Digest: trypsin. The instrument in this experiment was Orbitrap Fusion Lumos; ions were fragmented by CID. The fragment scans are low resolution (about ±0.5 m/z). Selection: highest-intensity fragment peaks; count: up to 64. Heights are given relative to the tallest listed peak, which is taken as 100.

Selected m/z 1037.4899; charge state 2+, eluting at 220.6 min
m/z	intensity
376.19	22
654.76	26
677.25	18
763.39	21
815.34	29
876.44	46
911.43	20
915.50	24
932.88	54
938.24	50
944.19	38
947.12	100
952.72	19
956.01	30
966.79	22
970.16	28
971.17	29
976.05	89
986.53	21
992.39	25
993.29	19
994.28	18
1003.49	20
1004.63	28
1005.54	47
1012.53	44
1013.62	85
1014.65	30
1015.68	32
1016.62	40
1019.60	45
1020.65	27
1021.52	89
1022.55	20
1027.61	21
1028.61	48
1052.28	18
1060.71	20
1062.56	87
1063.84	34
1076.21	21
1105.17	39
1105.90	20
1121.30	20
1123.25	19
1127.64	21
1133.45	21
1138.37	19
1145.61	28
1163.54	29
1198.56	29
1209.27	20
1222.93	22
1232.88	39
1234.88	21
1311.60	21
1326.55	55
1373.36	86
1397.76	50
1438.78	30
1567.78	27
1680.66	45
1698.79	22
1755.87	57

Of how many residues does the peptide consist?
16 amino acid residues.

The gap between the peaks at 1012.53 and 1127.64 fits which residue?
The separation is 115.11, consistent with aspartate (D) at residue mass 115.03.

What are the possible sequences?
[TMT6plex]-EMSWIADTYASTIGHY
Confidence in the match: 0.99

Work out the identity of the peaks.
376.19 [y3]; 677.25 [y6]; 763.39 [b4]; 876.44 [b5]; 911.43 [y8]; 947.12 [b15 2+]; 1012.53 [y9]; 1028.61 [prec-H2O 2+]; 1062.56 [b7]; 1127.64 [y10]; 1145.61 [b8-H2O]; 1163.54 [b8]; 1198.56 [y11]; 1311.60 [y12]; 1326.55 [b9]; 1397.76 [b10]; 1567.78 [b12-H2O]; 1698.79 [b13]; 1755.87 [b14]

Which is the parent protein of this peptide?
Glutamate dehydrogenase 1, mitochondrial (Glud1, P10860), residues 232 to 247.

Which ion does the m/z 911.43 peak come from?
What appears at m/z 911.43 is y8, namely the last 8 residues (YASTIGHY), charge 1+.

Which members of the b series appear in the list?
b4, b5, b7, b8, b9, b10, b13, b14 and b15.

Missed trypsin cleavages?
Zero.